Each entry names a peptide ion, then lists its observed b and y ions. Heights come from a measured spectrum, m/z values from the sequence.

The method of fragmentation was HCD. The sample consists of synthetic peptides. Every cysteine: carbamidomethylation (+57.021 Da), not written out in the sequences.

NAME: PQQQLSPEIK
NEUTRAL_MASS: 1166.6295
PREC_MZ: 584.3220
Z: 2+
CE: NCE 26
     peak_mz     Relative        label
--------------------------------------
     147.113          582           y1
     226.119          999           b2
     260.197          400           y2
     354.177          289           b3
     482.236          178           b4
     486.292          417           y4
     535.796          123       y9(2+)
     573.324          336           y5
     595.320          192           b5
     682.352          291           b6
     686.408          159           y6
     814.467          197           y7
     908.447          192           b8
     942.525          608           y8

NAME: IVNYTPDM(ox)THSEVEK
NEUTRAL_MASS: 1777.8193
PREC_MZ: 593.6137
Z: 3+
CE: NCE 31
     peak_mz     Relative        label
--------------------------------------
     147.113          255           y1
     213.160          410           b2
     276.155           75           y2
     327.203          154           b3
     375.224           44           y3
     488.724           23       y8(2+)
     546.237           45       y9(2+)
     591.298          117           y5
     594.764          999      y10(2+)
     594.771          999      b10(2+)
     645.288          355      y11(2+)
     726.819          112      y12(2+)
     728.357           86           y6
     752.343           35      b13(2+)
     783.841          169      y13(2+)
     829.405           86           y7
     976.440           41           y8
    1188.520          516          y10
    1188.535          516          b10
    1289.568           77          y11

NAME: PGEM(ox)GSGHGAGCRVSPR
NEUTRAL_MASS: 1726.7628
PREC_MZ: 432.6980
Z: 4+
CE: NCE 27
     peak_mz     Relative        label
--------------------------------------
     155.081           55           b2
     175.119           24           y1
     284.124           36           b3
     359.204           38           y3
     366.186          224      y10(3+)
     385.150          173       b8(2+)
     413.661           54       b9(2+)
     416.216           79       y7(2+)
     449.180           33      b10(2+)
     451.735          104       y8(2+)
     458.272           50           y4
     480.246          999       y9(2+)
     482.223          177      y14(3+)
     525.237          106      y15(3+)
     544.244          862      y16(3+)
     548.775          134      y10(2+)
     577.286          120      y11(2+)
     649.313          190      y13(2+)